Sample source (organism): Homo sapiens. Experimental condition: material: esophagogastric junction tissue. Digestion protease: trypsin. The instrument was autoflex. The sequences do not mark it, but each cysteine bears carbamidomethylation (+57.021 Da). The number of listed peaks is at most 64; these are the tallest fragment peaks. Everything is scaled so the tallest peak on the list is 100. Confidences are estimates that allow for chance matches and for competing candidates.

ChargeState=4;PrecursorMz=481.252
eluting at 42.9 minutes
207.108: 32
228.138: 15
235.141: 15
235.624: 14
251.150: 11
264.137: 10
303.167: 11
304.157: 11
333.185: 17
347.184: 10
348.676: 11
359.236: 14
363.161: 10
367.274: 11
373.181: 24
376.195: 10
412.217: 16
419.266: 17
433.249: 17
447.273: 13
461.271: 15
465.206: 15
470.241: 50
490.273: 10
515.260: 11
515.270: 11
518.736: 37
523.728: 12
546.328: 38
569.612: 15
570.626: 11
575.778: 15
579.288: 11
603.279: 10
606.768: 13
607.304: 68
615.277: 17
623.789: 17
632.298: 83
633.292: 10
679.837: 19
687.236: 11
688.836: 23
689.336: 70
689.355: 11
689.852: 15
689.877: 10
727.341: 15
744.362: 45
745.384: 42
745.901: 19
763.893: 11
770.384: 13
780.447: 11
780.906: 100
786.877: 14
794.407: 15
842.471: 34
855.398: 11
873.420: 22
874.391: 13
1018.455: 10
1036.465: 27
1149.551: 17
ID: TFLALINQVFPAEEDSK
Estimated probability: 85%
Modifications: none
Formula: C88H136N20O28
Bond coverage: 5 of 16
Taxon: Homo sapiens
Order not shown by the fragments: T1-L3, Q8-K17
Annotation: [(433.249, "b4+"), (546.328, "b5+"), (623.789, "y11-NH3++"), (632.298, "y11++"), (679.837, "y12-H2O++"), (688.836, "y12++"), (745.384, "y13++"), (780.906, "y14++"), (1149.551, "y10+")]